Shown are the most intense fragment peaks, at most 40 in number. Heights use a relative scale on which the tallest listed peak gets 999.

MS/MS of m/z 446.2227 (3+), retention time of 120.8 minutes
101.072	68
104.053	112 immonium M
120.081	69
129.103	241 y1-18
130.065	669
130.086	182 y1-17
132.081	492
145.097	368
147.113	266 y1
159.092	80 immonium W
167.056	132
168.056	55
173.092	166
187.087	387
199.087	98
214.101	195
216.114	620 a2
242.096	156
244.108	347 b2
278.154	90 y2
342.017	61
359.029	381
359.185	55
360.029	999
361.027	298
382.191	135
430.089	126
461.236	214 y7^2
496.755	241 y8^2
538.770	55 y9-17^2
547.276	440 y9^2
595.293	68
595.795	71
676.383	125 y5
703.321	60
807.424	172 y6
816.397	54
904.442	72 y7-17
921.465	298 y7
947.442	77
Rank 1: GWTANMERIMK
Assignment confidence: firm, 99%
Other contenders: -
Mods: none
Calculated monoisotopic mass: 1335.6428 Da
Mass error: +2.6 ppm
Bonds covered: 7 of 10
Order not shown by the fragments: G1-W2, E7-I9

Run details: Sample species: Homo sapiens. Sample conditions: material: glioblastoma cell line cells. The spectra were recorded with HCD fragmentation.